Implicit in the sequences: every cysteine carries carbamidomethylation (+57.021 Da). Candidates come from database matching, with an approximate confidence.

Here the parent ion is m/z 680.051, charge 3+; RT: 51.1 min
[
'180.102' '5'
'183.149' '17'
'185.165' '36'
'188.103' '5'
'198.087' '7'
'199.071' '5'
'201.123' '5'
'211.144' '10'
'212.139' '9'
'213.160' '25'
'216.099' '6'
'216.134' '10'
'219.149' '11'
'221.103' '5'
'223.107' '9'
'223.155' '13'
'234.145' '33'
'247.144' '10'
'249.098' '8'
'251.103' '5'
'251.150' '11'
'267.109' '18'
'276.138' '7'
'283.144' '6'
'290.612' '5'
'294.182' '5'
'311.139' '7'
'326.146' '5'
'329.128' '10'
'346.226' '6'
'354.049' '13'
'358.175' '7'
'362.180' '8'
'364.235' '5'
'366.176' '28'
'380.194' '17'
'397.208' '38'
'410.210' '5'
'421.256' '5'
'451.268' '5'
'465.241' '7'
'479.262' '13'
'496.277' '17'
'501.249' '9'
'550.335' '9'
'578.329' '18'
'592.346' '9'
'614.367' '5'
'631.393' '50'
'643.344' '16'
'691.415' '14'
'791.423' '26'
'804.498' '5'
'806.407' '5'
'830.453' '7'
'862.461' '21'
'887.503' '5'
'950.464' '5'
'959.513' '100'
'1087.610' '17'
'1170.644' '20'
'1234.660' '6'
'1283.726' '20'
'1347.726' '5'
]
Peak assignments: 421.256: y3 +FVR | 631.393: y5 +PL | 791.423: y6 +C | 862.461: y7 +A | 959.513: y8 +P | 1087.610: y9 +K | 1347.726: y11 +IM[Oxidation] | 213.160: b2 +IV | 578.329: b5 +VEH | 691.415: b6 +I | 804.498: b7 +I | 614.367: y5-17 | 1170.644: y10-64 | 1283.726: y11-64 | 185.165: a2 | 550.335: a5 | 329.128: int. PAC | 362.180: int. EHI-18 | 364.235: int. HII | 366.176: int. VEH | 380.194: int. EHI | 479.262: int. VEHI
Leading candidate: IVVEHIIM[Oxidation]KPACPLFVR (confidence 0.99)
PTMs: oxidation on M8 | Molecular formula: C94H156N24O22S2 | Calculated mass: 2037.1267 Da | Explained intensity: 54% | Cleavages seen: 10 of 16 | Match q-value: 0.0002 | Organism: Homo sapiens | Neutral mass: 2037.131 Da | Order not fixed by the main ion series: I1-V2, V3-H5, P13-L14, F15-R17

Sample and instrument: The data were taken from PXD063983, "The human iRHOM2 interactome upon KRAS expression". The sample was taken from Homo sapiens. Sample details: material: cells (anti-HA immunoprecipitate); genotype: HA-iRhom2 wild type; treatment: KRAS G12V expression; medium: DMEM high glucose with 10% FBS; extract: anti-HA pull-down, on-bead tryptic digest. For digestion, trypsin was used. MS2 spectra: HCD, acquired on Q Exactive.